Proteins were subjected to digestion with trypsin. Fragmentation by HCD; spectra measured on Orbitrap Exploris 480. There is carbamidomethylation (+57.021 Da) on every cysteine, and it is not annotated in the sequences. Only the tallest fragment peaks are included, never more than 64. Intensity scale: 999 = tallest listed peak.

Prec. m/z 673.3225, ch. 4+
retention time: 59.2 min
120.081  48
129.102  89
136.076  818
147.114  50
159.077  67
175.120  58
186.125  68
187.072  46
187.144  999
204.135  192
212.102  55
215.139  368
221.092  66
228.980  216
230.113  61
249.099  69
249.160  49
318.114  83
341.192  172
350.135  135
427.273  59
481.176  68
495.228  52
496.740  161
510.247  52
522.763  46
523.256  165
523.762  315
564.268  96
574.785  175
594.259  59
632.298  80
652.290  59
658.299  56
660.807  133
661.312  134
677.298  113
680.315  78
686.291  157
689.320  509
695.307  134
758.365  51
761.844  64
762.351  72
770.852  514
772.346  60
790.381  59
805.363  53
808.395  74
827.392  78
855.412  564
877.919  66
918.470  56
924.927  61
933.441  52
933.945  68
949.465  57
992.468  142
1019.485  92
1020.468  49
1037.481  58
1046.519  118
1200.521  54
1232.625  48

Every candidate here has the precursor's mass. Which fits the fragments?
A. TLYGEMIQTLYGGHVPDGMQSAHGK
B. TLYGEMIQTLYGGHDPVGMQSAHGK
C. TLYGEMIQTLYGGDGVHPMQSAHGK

Which one? C, TLYGEMIQTLYGGDGVHPMQSAHGK. The matched b and y ions number 15 for A, 15 for B and 19 for C.

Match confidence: very strong
Interpreted peaks: a2 187.144; Y immonium 136.076; y8 855.412; y15 2+ 770.852; y14 2+ 689.320; b2 215.139; y2 204.135; y11 2+ 574.785; y3 341.192; y9 2+ 496.740; y9 992.468; YGE internal 350.135; y13 2+ isotope 661.312; b6 695.307; y13 2+ 660.807; b6-H2O 677.298; b5 564.268; b9-H2O 1019.485; y1-H2O 129.102; GEM internal 318.114; y12 2+ 632.298; y16 2+ 827.392; y14-H2O 2+ 680.315; b7 808.395; y15-H2O 2+ isotope 762.351; y18-NH3 2+ isotope 933.945; y2-H2O 186.125; YGEM internal 481.176; SA internal 159.077; y17 2+ 877.919; YG internal 221.092; y15-H2O 2+ 761.844; QT internal 230.113; y13-NH3 2+ 652.290; b7-H2O 790.381; b9 1037.481; QT-H2O internal 212.102; y18-NH3 2+ 933.441; y7 758.365; y1 147.114; b9-NH3 1020.468; GE internal 187.072